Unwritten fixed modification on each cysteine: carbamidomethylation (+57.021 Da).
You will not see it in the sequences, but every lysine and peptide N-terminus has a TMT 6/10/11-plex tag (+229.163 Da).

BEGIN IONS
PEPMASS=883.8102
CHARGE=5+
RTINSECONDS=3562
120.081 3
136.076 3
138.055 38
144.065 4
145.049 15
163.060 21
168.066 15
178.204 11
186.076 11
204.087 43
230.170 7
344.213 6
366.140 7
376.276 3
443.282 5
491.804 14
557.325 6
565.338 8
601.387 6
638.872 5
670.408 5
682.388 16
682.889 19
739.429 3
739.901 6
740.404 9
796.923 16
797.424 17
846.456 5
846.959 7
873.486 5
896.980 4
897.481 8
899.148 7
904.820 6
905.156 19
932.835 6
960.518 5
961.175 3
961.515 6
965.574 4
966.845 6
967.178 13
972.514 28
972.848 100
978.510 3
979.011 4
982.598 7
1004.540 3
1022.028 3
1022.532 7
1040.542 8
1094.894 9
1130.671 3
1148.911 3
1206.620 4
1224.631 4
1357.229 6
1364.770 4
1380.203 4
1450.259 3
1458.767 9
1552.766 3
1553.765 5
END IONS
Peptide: NVNISYTVNDSFFPQRPQK with an N-glycan of composition HexNAc2Hex8 (+1702.581 Da) (unlocalised) [very likely, 90%]
Measured neutral mass: 4414.015 Da
Annotation:
204.087: HexNAc
138.055: HexNAc fragment
972.514: Y1+++
905.156: Y0+++ M+1
682.889: y9++ M+1
797.424: y11++ M+1
796.923: y11++
682.388: y9++
168.066: HexNAc-2H2O
491.804: y6++
186.076: HexNAc-H2O
740.404: y10++ M+1
897.481: y13++ M+1
565.338: y7++
366.140: HexHexNAc
846.959: y12++ M+1
982.598: y6
230.170: tag ion
904.820: Y0+++
601.387: y3
344.213: b1
739.901: y10++
557.325: b3
443.282: b2
846.456: y12++
638.872: y8++
670.408: b4
979.011: y14++ M+1
896.980: y13++
144.065: HexNAc fragment
965.574: y6-NH3
136.076: Imm-Y
739.429: b5-H2O
376.276: y1
120.081: Imm-F
1022.028: y15++
978.510: y14++

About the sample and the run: The sample was taken from Mus musculus. The sample: run type: fraction series; material: liver; genotype: Hlcs floxed; time: 24 h fasted; tmt mix: eGFP-injected control and iCre-injected Hlcs liver knockout; fraction: 8. Proteolytic enzyme: trypsin. Spectra were recorded on Orbitrap Fusion Lumos using HCD fragmentation.